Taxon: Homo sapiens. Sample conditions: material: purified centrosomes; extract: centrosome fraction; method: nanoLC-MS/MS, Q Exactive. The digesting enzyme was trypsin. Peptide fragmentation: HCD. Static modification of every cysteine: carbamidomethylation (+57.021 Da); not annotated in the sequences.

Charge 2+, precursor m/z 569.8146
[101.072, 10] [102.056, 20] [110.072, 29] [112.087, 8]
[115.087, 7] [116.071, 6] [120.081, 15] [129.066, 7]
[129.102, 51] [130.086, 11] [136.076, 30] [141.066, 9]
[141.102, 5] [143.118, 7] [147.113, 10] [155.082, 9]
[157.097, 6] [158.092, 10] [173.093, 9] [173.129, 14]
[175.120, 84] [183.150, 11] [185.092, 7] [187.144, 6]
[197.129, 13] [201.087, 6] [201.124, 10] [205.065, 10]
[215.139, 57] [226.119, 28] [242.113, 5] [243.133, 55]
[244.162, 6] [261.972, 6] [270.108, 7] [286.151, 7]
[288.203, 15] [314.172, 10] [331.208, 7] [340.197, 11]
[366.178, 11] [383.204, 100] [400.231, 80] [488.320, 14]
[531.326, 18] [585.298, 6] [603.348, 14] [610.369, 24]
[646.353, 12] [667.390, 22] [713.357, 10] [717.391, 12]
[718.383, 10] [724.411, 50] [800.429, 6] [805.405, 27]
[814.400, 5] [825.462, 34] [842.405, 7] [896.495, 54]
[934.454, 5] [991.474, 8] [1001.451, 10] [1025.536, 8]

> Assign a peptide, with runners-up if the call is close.
1. LEATGGPIPQR, 99%

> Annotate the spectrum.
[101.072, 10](Q immonium) [102.056, 20](E immonium) [110.072, 29](?) [112.087, 8](R-NH3 immonium)
[115.087, 7](?) [116.071, 6](?) [120.081, 15](?) [129.066, 7](?)
[129.102, 51](?) [130.086, 11](?) [136.076, 30](?) [141.066, 9](?)
[141.102, 5](?) [143.118, 7](?) [147.113, 10](?) [155.082, 9](int. GP)
[157.097, 6](?) [158.092, 10](y1-NH3) [173.093, 9](int. AT) [173.129, 14](?)
[175.120, 84](y1) [183.150, 11](?) [185.092, 7](?) [187.144, 6](?)
[197.129, 13](?) [201.087, 6](int. EA) [201.124, 10](?) [205.065, 10](?)
[215.139, 57](a2) [226.119, 28](int. PQ) [242.113, 5](?) [243.133, 55](b2)
[244.162, 6](?) [261.972, 6](?) [270.108, 7](?) [286.151, 7](y2-NH3)
[288.203, 15](?) [314.172, 10](b3) [331.208, 7](?) [340.197, 11](?)
[366.178, 11](?) [383.204, 100](y3-NH3) [400.231, 80](y3) [488.320, 14](?)
[531.326, 18](?) [585.298, 6](?) [603.348, 14](?) [610.369, 24](y5)
[646.353, 12](?) [667.390, 22](y6) [713.357, 10](?) [717.391, 12](?)
[718.383, 10](?) [724.411, 50](y7) [800.429, 6](?) [805.405, 27](?)
[814.400, 5](?) [825.462, 34](y8) [842.405, 7](?) [896.495, 54](y9)
[934.454, 5](?) [991.474, 8](?) [1001.451, 10](?) [1025.536, 8](y10)

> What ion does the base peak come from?
The peak at m/z 383.204 is y3-NH3: the last 3 residues (PQR), charge 1+ after loss of ammonia.